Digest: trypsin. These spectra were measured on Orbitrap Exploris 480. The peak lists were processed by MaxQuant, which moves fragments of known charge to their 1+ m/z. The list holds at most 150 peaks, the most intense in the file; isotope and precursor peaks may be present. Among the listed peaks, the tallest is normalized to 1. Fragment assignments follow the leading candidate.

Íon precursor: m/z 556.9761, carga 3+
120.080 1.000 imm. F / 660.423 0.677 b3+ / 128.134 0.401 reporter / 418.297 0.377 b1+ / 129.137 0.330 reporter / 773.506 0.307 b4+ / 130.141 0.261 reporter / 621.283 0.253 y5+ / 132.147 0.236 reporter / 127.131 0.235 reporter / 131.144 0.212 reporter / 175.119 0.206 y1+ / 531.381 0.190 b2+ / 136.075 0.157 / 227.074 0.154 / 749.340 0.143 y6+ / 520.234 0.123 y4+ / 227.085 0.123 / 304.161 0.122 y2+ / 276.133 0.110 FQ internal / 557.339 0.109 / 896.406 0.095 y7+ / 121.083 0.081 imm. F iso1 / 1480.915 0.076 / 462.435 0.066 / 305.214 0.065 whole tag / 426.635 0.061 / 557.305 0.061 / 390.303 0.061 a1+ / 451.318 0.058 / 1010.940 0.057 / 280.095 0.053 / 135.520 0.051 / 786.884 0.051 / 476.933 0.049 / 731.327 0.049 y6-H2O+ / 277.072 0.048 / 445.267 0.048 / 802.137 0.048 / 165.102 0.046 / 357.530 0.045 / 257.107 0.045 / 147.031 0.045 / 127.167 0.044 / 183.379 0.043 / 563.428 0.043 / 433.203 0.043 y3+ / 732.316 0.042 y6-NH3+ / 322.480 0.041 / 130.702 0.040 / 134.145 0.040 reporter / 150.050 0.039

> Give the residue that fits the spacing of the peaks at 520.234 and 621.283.
Subtraction gives 101.049, which matches the residue mass of threonine (T) (101.048).

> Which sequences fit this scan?
(+304.21)-ILEIFQTSEER
Certainty: 99%
Other candidates: n/a

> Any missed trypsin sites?
No missed sites.

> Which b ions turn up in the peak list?
b1, b2, b3 and b4.